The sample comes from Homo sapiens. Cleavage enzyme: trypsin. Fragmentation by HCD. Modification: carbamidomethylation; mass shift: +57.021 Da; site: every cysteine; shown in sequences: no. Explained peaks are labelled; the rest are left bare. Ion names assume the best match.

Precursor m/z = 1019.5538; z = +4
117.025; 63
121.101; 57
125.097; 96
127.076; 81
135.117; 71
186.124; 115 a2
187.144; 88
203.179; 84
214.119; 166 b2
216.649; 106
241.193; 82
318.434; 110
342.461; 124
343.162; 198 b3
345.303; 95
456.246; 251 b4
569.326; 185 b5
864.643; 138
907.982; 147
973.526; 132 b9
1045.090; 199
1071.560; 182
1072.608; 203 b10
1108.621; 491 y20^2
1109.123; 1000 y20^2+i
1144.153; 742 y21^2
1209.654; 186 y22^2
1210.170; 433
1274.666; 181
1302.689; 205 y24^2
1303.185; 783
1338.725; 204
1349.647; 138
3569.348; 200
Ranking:
* NVELLFSGLVINTAGEMAGAFVAVFLLAMFYEGLKIAR | 90%
Theoretical neutral mass: 4074.1726 Da
Intensity explained: 51%
Cleavages seen: 10 of 37
From protein: High affinity copper uptake protein 1 (SLC31A1, O15431)
Residues: 53-90
Taxon: Homo sapiens
Residues whose order the peaks leave open: N1-V2, F6-L9, I11-A14, G15-E16, G19-R38